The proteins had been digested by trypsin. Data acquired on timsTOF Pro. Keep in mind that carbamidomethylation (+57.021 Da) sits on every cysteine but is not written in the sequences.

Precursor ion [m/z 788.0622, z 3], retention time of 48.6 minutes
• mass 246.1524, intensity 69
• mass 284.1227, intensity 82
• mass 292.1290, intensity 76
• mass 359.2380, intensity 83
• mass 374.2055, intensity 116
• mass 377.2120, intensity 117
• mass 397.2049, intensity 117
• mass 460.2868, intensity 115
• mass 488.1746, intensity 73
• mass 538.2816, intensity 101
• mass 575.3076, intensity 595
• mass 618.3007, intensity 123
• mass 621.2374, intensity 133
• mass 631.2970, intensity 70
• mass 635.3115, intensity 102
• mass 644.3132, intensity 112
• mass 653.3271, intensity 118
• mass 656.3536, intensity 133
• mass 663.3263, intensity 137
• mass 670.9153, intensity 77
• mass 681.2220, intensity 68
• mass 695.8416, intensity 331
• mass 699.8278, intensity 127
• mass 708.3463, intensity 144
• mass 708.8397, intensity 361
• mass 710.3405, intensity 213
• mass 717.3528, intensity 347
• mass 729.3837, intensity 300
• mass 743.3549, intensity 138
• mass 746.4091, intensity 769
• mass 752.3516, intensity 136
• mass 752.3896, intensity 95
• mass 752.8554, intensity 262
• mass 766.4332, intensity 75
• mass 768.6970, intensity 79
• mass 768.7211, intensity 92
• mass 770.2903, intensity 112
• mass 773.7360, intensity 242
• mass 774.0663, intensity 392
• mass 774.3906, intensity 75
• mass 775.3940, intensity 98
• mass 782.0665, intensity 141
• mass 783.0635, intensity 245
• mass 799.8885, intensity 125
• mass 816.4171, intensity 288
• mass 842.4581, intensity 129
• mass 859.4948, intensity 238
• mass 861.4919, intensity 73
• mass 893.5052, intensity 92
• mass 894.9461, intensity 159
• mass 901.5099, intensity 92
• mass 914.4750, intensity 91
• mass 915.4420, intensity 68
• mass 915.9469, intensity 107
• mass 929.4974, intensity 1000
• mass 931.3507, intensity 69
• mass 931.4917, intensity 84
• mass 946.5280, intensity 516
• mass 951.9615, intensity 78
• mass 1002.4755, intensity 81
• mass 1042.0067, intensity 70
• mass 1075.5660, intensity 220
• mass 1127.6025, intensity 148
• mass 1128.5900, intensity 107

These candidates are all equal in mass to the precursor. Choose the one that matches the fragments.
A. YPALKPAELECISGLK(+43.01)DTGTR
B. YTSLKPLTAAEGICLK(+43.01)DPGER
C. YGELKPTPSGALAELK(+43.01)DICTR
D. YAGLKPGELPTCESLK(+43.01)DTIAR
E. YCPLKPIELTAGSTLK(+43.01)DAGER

D, i.e. YAGLKPGELPTCESLK(+43.01)DTIAR.

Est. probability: 0.90
Assignments:
ion	m/z
y2	246.1524
PGE internal	284.1227
b3	292.1290
y3	359.2380
PGEL internal	397.2049
y4	460.2868
PTCE internal	488.1746
y9^2+	538.2816
y5	575.3076
y10^2+	618.3007
b12-H2O^2+	635.3115
b12^2+	644.3132
b13-H2O^2+	699.8278
y12-H2O^2+	708.3463
b13^2+	708.8397
y12^2+	717.3528
y6-NH3	729.3837
b14-H2O^2+	743.3549
y6	746.4091
b14^2+	752.3516
prec-H2O^3+	782.0665
b15-H2O^2+	799.8885
b8	816.4171
y7-NH3	842.4581
y7	859.4948
a9	901.5099
y16^2+	915.4420
y16^2+ isotope	915.9469
b9	929.4974
y8	946.5280
b17^2+	951.9615
b18^2+	1002.4755
y9	1075.5660
b11	1127.6025